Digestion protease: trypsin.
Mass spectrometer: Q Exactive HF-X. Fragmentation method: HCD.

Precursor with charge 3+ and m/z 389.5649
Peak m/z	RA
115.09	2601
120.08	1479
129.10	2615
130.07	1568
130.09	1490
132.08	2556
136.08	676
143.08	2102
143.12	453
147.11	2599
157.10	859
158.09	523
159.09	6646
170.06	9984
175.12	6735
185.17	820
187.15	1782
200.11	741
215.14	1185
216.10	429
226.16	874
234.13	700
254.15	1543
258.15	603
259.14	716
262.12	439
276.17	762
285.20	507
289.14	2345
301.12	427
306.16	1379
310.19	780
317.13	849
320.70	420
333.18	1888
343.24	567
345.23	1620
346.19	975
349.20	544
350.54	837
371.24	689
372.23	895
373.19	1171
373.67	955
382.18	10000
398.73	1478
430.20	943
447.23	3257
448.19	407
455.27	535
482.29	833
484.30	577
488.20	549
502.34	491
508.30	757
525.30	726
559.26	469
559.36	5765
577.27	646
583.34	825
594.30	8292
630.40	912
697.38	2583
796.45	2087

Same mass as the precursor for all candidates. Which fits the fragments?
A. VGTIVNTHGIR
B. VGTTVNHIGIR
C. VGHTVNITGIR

VGTIVNTHGIR, labeled A.

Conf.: confident
Assigned peaks: y_1 at 175.12 | y_3 at 345.23 | y_4 at 482.29 | y_5 at 583.34 | y_6 at 697.38 | y_6++ at 349.20 | y_7 at 796.45 | y_7++ at 398.73 | y_8++ at 455.27 | b_2 at 157.10 | b_3 at 258.15 | y_1-NH3 at 158.09 | y_10-H2O++ at 525.30 | a_2 at 129.10